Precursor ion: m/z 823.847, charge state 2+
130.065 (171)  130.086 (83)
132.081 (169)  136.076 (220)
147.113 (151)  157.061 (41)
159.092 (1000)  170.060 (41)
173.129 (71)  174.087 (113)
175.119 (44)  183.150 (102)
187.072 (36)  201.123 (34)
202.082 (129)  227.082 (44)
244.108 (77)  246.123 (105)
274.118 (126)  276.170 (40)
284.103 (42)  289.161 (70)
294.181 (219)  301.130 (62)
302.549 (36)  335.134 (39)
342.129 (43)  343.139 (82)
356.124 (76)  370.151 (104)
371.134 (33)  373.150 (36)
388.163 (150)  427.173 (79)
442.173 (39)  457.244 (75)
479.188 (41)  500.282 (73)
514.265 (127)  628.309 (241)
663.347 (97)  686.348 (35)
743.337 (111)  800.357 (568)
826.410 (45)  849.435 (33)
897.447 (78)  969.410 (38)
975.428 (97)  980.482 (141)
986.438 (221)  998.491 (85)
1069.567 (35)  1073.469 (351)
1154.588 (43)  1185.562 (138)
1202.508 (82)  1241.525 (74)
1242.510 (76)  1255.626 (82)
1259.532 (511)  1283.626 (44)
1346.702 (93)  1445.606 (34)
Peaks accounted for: [(147.113, "y1 +K"), (294.181, "y2 +F"), (457.244, "y3 +Y"), (514.265, "y4 +G"), (628.309, "y5 +N"), (743.337, "y6 +D"), (800.357, "y7 +G"), (986.438, "y8 +W"), (1073.469, "y9 +S"), (1202.508, "y10 +E"), (1259.532, "y11 +G"), (1445.606, "y12 +W"), (202.082, "b2 +NS"), (388.163, "b3 +W"), (130.086, "y1-NH3"), (276.170, "y2-H2O"), (969.410, "y8-NH3"), (1241.525, "y11-H2O"), (1242.510, "y11-NH3"), (370.151, "b3-H2O"), (371.134, "b3-NH3"), (427.173, "b4-H2O"), (174.087, "a2"), (187.072, "int GE"), (244.108, "int WG"), (246.123, "int SW-CO"), (274.118, "int SW"), (335.134, "int NGY"), (373.150, "int WGE"), (136.076, "imm Y"), (159.092, "imm W")]
Putative IDs:
- NSWGESWGDNGYFK (almost certain)
Chemical formula: C75H95N19O24
Calculated mass: 1645.6797 Da
Backbone bonds with an ion: 12 of 13
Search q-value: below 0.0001
Species: Cajanus cajan
Precursor neutral mass: 1645.679 Da
Residues the ladder does not order: N1-S2

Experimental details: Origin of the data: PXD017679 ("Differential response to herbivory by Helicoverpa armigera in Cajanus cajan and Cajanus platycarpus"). Sample origin: Cajanus cajan. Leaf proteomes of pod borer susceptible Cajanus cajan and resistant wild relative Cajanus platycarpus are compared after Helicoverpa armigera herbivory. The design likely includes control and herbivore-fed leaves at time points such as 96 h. Leaf protein extraction, FASP digestion with trypsin, C18 stage-tip cleanup, LC-MS/MS on Q Exactive HF. Digestion was done with trypsin. Measured on Q Exactive HF.